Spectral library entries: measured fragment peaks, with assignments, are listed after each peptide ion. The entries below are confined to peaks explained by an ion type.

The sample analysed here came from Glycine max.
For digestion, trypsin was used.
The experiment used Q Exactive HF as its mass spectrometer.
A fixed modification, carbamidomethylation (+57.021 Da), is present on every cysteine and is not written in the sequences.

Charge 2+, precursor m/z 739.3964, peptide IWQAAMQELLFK
- '102.055','23' immonium E
- '104.053','17' immonium M
- '120.081','95' immonium F
- '129.102','100' y1-H2O
- '130.086','16' y1-NH3
- '147.113','38' y1
- '159.092','56' immonium W
- '272.176','51' a2
- '294.181','20' y2
- '300.172','39' b2
- '402.183','5' int QAAM
- '407.264','12' y3
- '428.229','8' b3
- '520.348','10' y4
- '777.437','10' y6
- '908.483','11' y7
- '979.510','14' y8
- '1050.564','28' y9
- '1161.581','10' y10-NH3
- '1178.609','13' y10
How sure: 99%

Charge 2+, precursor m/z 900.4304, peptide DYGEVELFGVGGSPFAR
- '136.075','50' immonium Y
- '175.118','40' y1
- '251.101','50' a2
- '279.098','15' b2
- '286.140','62' int GEV
- '336.119','36' b3
- '350.137','12' int YGE
- '447.150','13' b4-H2O
- '465.162','29' b4
- '490.284','25' y4
- '674.326','15' y7-NH3
- '691.348','79' y7
- '790.415','17' y8
- '847.440','100' y9
- '994.498','70' y10
- '1107.592','41' y11
- '1236.641','42' y12
- '1335.707','15' y13
How sure: 99%

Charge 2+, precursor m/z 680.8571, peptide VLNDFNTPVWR
- '120.081','82' immonium F
- '159.091','34' immonium W
- '175.119','47' y1
- '185.165','100' a2
- '200.139','10' int LN-CO
- '213.160','42' b2
- '216.098','5' int NT
- '228.134','15' int LN
- '230.078','22' int ND
- '327.201','4' b3
- '343.160','11' int LND
- '344.171','12' y2-NH3
- '361.196','16' y2
- '377.145','10' int NDF
- '540.293','10' y4-NH3
- '557.319','41' y4
- '658.365','21' y5
- '755.383','5' y6-NH3
- '772.415','33' y6
- '919.476','39' y7
- '1034.503','24' y8
- '1131.520','8' y9-NH3
- '1148.546','47' y9
How sure: 99%